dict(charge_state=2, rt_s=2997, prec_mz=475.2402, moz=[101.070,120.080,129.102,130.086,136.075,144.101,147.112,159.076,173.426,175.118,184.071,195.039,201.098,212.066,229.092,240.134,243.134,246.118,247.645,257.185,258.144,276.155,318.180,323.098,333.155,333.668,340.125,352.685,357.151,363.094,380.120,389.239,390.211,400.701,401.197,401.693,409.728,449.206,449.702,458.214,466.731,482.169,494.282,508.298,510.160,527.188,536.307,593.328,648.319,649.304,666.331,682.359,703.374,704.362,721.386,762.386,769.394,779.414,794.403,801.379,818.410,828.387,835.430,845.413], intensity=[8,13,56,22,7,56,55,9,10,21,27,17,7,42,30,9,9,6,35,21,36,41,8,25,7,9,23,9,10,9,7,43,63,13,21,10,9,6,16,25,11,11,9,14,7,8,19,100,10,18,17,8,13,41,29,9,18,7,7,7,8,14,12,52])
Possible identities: {"NNQGFLEK": "confident, 99%"}
Precursor mass error: -0.7 ppm; Matched intensity: 50%; From protein: Putative permease (CLOSTASPAR_00614, C0CUG5); Protein positions: 5-12; Protein's organism: [Clostridium] asparagiforme; Residues the ladder does not order: none
Labelled peaks: Imm-Q = 101.070 | Imm-F = 120.080 | y1-H2O = 129.102 | y1-NH3 = 130.086 | y1 = 147.112 | a2 = 201.098 | b2-NH3 = 212.066 | b2 = 229.092 | LE internal = 243.134 | y2-H2O = 258.144 | y2 = 276.155 | GFL internal = 318.180 | QGF internal = 333.155 | b3-NH3 = 340.125 | y6-NH3²⁺ = 352.685 | b3 = 357.151 | y3 = 389.239 | p-NH3²⁺ = 466.731 | y4 = 536.307 | y5 = 593.328 | y6-H2O = 703.374 | y6-NH3 = 704.362 | y6 = 721.386 | y7-NH3 = 818.410 | y7 = 835.430

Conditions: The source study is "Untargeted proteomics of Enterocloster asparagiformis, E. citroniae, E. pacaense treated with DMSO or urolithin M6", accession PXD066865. Experimental condition: material: cell lysate; treatment: vehicle (DMSO); time: 4 h. Protease for the digest: trypsin. Acquisition was done on Orbitrap Fusion.